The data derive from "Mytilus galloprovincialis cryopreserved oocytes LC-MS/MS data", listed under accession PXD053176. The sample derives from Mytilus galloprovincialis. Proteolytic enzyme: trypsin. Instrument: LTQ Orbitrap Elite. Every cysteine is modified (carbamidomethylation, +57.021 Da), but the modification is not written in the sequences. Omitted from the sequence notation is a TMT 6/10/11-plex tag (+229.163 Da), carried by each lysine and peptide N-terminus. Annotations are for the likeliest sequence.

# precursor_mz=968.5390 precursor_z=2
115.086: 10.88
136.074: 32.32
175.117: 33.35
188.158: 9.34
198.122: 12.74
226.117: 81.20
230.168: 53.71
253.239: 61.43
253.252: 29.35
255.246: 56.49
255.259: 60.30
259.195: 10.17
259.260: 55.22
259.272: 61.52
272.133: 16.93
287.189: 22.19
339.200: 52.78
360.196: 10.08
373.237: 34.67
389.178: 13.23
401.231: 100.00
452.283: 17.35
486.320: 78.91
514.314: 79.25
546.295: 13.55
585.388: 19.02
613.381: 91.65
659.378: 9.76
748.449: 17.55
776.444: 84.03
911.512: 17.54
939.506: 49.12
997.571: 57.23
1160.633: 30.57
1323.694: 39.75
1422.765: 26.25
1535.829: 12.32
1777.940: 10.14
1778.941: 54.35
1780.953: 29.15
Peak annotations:
y1	175.117
y3	360.196
y5	546.295
y6	659.378
y9	997.571
y10	1160.633
y11	1323.694
y12	1422.765
b1	287.189
b2	401.231
b3	514.314
b4	613.381
b5	776.444
b6	939.506
y2-NH3	272.133
a1	259.195
a2	373.237
a3	486.320
a4	585.388
a5	748.449
a6	911.512
int PQ-CO	198.122
int PQ	226.117
int PQI	339.200
int YPQ	389.178
int PQII	452.283
imm(Y)	136.074
cleaved tag	230.168
Peptide: GNIVYYPQIISVANR
Est. probability: 99%
Mass error: -7.6 ppm
Bonds covered: 10 of 14
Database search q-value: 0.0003
Precursor neutral mass: 1935.063 Da
Residues whose order the peaks leave open: P7-I9, S11-V12, A13-N14